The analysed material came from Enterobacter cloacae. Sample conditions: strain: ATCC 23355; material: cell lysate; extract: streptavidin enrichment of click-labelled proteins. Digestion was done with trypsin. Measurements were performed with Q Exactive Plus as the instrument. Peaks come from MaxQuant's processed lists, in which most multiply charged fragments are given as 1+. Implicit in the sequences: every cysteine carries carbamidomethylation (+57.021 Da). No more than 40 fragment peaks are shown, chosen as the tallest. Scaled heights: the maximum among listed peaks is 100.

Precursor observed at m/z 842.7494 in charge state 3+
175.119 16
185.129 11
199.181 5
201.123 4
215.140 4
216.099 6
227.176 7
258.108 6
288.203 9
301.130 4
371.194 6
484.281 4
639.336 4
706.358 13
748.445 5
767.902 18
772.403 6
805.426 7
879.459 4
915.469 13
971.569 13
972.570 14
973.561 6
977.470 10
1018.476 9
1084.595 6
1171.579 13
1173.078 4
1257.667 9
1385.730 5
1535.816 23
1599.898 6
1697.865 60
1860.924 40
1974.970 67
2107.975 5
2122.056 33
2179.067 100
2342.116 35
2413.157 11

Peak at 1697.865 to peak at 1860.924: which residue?
For a gap of 163.059, the match is tyrosine (Y), with residue mass 163.063.

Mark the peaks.
y1	175.119
y6	748.445
y11++	639.336
y14++	767.902
y15	1697.865
y16	1860.924
y17	1974.970
y18	2122.056
y19	2179.067
y20	2342.116
y20++	1171.579
y21	2413.157
b2	185.129
internal-TV	201.123

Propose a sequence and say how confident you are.
LAYGFNYYGTVGSNRDEFVVVR
Estimated confidence: confident

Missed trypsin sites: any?
The sequence shows 1: after R15.